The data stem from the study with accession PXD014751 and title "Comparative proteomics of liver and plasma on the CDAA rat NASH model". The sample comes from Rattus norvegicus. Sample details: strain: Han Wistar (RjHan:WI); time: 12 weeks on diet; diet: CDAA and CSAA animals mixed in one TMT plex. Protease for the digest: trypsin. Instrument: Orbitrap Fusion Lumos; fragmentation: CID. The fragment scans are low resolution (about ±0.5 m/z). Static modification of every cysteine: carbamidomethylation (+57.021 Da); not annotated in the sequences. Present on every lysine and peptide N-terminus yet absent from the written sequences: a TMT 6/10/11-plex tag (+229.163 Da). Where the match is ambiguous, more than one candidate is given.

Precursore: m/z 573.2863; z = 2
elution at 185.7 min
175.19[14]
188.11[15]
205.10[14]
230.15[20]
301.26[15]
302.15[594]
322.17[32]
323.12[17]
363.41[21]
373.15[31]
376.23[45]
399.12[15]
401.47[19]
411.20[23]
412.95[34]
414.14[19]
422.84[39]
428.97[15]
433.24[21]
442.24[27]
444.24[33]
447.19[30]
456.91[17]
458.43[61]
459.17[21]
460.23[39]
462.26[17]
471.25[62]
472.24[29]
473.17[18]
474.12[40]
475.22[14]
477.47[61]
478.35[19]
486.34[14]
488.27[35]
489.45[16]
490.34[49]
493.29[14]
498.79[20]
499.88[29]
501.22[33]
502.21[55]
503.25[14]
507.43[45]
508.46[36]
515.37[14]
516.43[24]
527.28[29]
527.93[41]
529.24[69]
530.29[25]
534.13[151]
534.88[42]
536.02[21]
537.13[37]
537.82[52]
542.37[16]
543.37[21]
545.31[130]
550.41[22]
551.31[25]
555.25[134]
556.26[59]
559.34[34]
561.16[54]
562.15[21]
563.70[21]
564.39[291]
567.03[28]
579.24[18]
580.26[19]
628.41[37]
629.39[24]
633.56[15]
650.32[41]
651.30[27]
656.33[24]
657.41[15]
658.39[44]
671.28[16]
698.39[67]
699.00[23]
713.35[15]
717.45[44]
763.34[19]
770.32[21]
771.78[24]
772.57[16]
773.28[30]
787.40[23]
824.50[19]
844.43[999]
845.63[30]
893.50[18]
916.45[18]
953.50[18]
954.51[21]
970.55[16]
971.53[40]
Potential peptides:
* DLAEDAPW (firm)
PTMs: only the fixed ones; Calculated monoisotopic mass: 1144.5603 Da; Error: -2.0 ppm; Share of listed intensity explained: 44%; Backbone bonds with an ion: 5 of 7; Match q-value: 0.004; Observed mass: 1144.558 Da; Cleavage: one end was not made by the enzyme; Order not shown by the fragments: D1-L2, P7-W8
What each peak is: 302.15 y2, 373.15 y3, 458.43 b2, 488.27 y4, 489.45 y4 isotope, 529.24 b3, 530.29 b3 isotope, 564.39 precursor-18(2+), 658.39 b4, 844.43 b6, 845.63 b6 isotope